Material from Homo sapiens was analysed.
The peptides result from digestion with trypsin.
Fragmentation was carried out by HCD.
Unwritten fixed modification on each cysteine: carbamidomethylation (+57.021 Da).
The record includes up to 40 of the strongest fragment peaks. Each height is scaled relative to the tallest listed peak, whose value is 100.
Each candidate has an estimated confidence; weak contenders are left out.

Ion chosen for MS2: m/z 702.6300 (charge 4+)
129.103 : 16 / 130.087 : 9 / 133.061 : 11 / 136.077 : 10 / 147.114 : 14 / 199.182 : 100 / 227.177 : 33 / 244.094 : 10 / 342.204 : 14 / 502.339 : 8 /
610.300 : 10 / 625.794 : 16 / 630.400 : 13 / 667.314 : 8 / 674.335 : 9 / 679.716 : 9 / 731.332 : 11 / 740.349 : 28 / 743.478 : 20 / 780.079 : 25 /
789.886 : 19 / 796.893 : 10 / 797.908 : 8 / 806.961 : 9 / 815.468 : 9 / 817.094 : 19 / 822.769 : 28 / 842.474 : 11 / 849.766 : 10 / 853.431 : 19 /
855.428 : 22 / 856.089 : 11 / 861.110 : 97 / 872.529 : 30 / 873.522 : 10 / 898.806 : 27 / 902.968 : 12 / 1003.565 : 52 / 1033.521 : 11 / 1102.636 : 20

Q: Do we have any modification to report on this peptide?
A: No, none.

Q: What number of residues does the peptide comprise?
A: It has 24 residues.

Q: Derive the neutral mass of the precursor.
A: In daltons, 2806.491, from (m/z − 1.00728) × 4.

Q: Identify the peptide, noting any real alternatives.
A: LLDQGEDLRHGLETQVMELQNKLK, probability 99%

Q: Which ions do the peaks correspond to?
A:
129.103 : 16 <y1-H2O> / 130.087 : 9 <y1-NH3> / 133.061 : 11 <?> / 136.077 : 10 <?> / 147.114 : 14 <y1> / 199.182 : 100 <a2> / 227.177 : 33 <b2> / 244.094 : 10 <internal-DQ> / 342.204 : 14 <b3> / 502.339 : 8 <y4> /
610.300 : 10 <?> / 625.794 : 16 <?> / 630.400 : 13 <y5> / 667.314 : 8 <?> / 674.335 : 9 <?> / 679.716 : 9 <y17+++> / 731.332 : 11 <?> / 740.349 : 28 <?> / 743.478 : 20 <y6> / 780.079 : 25 <y20+++> /
789.886 : 19 <?> / 796.893 : 10 <?> / 797.908 : 8 <?> / 806.961 : 9 <?> / 815.468 : 9 <?> / 817.094 : 19 <?> / 822.769 : 28 <y21+++> / 842.474 : 11 <?> / 849.766 : 10 <?> / 853.431 : 19 <b15++> /
855.428 : 22 <?> / 856.089 : 11 <?> / 861.110 : 97 <y22+++> / 872.529 : 30 <y7> / 873.522 : 10 <?> / 898.806 : 27 <y23+++> / 902.968 : 12 <b16++> / 1003.565 : 52 <y8> / 1033.521 : 11 <?> / 1102.636 : 20 <y9>

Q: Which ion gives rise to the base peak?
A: The ion at m/z 199.182 is a2, corresponding to the first 2 residues (LL), charge 1+, minus CO.

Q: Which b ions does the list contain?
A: b2, b3, b15 and b16.

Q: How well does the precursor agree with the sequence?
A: Theory gives m/z 702.6235; the error is then +9.3 ppm.